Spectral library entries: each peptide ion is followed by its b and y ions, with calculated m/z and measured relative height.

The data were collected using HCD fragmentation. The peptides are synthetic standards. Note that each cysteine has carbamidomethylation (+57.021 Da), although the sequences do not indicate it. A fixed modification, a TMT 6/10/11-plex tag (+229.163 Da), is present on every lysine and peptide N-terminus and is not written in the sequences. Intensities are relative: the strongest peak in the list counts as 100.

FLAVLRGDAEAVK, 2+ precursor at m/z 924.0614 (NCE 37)
376.276	100	y1
377.239	21	b1
475.344	14	y2
490.323	15	b2
546.381	22	y3
561.360	27	b3
651.374	6	b10^2
660.428	26	b4
675.424	5	y4
679.404	3	y11^2
686.893	3	b11^2
736.427	4	b12^2
746.461	35	y5
773.512	11	b5
918.509	13	y7
929.613	6	b6
1101.662	25	b8
1301.741	7	b10
1471.847	4	b12

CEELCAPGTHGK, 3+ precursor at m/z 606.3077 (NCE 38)
285.682	63	y3^2
336.206	15	y4^2
364.716	9	y5^2
376.276	19	y1
390.201	9	b1
413.243	76	y6^2
433.297	100	y2
448.761	7	y7^2
519.243	16	b2
570.356	37	y3
585.319	3	y9^2
648.286	51	b3
671.404	9	y4
692.813	1	b10^2
728.425	19	y5
761.370	42	b4
825.478	39	y6
896.515	5	y7
921.401	39	b5
992.438	30	b6
1146.512	5	b8
1247.560	3	b9

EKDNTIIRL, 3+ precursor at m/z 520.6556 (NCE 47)
132.102	4	y1
288.203	28	y2
358.739	11	b2^2
359.213	21	b1
401.287	20	y3
416.252	100	b3^2
473.274	86	b4^2
514.371	8	y4
523.798	87	b5^2
580.340	17	b6^2
601.377	5	y8^2
615.419	6	y5
636.882	12	b7^2
729.462	26	y6
844.489	6	y7
945.541	2	b4
1046.588	4	b5

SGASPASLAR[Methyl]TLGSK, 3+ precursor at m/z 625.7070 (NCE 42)
317.202	49	b1
374.224	22	b2
376.276	46	y1
445.261	52	b3
452.793	4	y6^2
463.308	27	y2
488.311	5	y7^2
520.329	100	y3
532.293	99	b4
544.853	10	y8^2
571.330	8	b10^2
588.369	2	y9^2
621.854	3	b11^2
623.888	2	y10^2
633.413	49	y4
672.414	27	y11^2
700.383	29	b6
706.907	3	b13^2
715.930	10	y12^2
734.461	59	y5
750.423	4	b14^2
751.449	6	y13^2
779.959	17	y14^2
787.415	54	b7
900.499	18	b8
971.536	15	b9
1343.821	5	y11

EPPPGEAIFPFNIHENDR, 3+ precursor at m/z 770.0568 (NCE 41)
175.119	40	y1
290.146	4	y2
335.649	9	y5^2
359.213	65	b1
392.191	3	y6^2
404.189	16	y3
449.212	5	y7^2
456.266	100	b2
533.231	19	y4
553.318	14	b3
571.273	8	y9^2
670.290	37	y5
707.393	46	b5
783.374	13	y6
836.435	54	b6
897.417	18	y7
907.472	59	b7
1020.556	9	b8
1044.486	11	y8
1141.538	51	y9
1288.607	11	y10

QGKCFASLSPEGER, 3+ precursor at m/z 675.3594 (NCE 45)
120.081	7	imm. F
175.119	100	y1
181.095	1	y3^2
294.143	2	y5^2
304.162	7	y2
358.229	15	b1
361.183	39	y3
386.758	7	b3^2
415.250	3	b2
466.773	11	b4^2
490.226	4	y4
540.307	15	b5^2
575.826	21	b6^2
587.278	18	y5
619.342	25	b7^2
674.310	12	y6
675.884	5	b8^2
719.400	5	b9^2
772.508	2	b3
787.394	8	y7
805.414	3	y12^2
832.448	9	b11^2
833.925	3	y13^2
874.427	12	y8
925.480	3	b13^2
945.464	12	y9
1092.532	6	y10
1150.644	2	b6
1252.563	7	y11

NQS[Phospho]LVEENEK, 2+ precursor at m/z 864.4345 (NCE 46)
344.213	100	b1
376.276	37	y1
472.272	35	b2
505.318	10	y2
619.361	7	y3
748.404	3	y4
877.446	3	y5